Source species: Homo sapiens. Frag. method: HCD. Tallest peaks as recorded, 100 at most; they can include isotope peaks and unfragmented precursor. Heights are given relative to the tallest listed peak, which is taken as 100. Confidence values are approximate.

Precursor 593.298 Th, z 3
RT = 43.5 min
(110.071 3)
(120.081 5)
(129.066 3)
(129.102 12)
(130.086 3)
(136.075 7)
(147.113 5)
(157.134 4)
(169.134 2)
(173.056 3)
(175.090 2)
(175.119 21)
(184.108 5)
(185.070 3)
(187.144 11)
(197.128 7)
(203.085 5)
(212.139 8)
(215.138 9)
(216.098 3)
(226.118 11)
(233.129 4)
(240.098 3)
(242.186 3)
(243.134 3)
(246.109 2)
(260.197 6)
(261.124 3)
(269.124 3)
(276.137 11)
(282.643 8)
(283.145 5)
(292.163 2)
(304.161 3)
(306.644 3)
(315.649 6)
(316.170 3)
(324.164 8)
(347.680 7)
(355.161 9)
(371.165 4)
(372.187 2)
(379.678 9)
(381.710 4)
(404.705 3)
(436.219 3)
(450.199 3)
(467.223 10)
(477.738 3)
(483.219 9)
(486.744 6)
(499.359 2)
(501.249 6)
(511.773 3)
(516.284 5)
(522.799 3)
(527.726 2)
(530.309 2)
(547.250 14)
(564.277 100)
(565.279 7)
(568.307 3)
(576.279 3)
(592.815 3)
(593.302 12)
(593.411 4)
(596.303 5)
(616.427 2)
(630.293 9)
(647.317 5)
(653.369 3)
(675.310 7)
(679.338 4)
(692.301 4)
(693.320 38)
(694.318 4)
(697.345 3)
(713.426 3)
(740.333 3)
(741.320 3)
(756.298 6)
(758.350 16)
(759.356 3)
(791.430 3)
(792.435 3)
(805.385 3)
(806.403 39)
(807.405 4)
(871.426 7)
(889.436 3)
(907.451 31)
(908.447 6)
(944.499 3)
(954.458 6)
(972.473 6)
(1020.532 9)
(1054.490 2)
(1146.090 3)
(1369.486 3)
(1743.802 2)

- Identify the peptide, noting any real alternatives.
  M[Oxidation]KPQEQLTLEPYER
Confidence: 99%

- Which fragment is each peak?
  imm Y = 136.08, y1+ = 175.12, int(LT-CO) = 187.14, int(LT-H2O) = 197.13, b2-CH4SO+ = 212.14, int(LT) = 215.14, int(PQ) = 226.12, int(PY-CO) = 233.13, int(LE) = 243.13, int(PY) = 261.12, b2+ = 276.14, y4++ = 282.64, y4++ iso1 = 283.15, y2+ = 304.16, b5-H2O++ = 306.64, b5++ = 315.65, int(PQE) = 355.16, b6-NH3++ = 371.17, b6++ = 379.68, b7++ = 436.22, y3-NH3+ = 450.20, y3+ = 467.22, b8-H2O++ = 477.74, int(PQEQ) = 483.22, b8++ = 486.74, b4+ = 501.25, y4-NH3+ = 547.25, y4+ = 564.28, y4+ iso1 = 565.28, int(PQEQL) = 596.30, b5+ = 630.29, y5-H2O+ = 675.31, y5+ = 693.32, y5+ iso1 = 694.32, b6-H2O+ = 740.33, b6-NH3+ = 741.32, b6+ = 758.35, b6+ iso1 = 759.36, y6+ = 806.40, y6+ iso1 = 807.41, b7+ = 871.43, y7-H2O+ = 889.44, y7+ = 907.45, y7+ iso1 = 908.45, b8+ = 972.47, y8+ = 1020.53

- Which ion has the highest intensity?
  What appears at m/z 564.277 is y4+, namely the last 4 residues (PYER), charge 1+.